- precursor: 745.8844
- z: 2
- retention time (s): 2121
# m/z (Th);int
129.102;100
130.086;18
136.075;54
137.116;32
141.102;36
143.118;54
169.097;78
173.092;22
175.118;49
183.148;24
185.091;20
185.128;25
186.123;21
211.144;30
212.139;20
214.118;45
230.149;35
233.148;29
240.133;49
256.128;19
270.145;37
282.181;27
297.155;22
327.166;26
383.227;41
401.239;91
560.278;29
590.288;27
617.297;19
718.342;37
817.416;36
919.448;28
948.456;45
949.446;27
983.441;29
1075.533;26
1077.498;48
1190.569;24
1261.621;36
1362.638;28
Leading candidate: KTALEMVQAAGTDR
ID confidence: 0.99
Mods: none | Elemental formula: C61H107N19O22S | Theoretical neutral mass: 1489.7559 Da | Bond coverage: 7 of 13 | Precursor neutral mass: 1489.754 Da | Residues the ladder does not order: K1-T2, A3-L4, A9-D13
Fragment assignments: y1 (175.118) | b2-H2O (212.139) | b2 (230.149) | y6 (590.288) | y7 (718.342) | y8 (817.416) | y9 (948.456) | y10 (1077.498) | y12 (1261.621)

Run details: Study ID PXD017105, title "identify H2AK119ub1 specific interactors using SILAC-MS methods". The sample derives from Homo sapiens. The sample: strain: HEK293T; material: nuclear extract pull-down; extract: mononucleosome pull-down, in-gel digest; bait: H2AK119ub1 mononucleosome and unmodified H2A mononucleosome mixed. Proteins were proteolysed with trypsin. Fragment spectra were generated by HCD and measured on Q Exactive.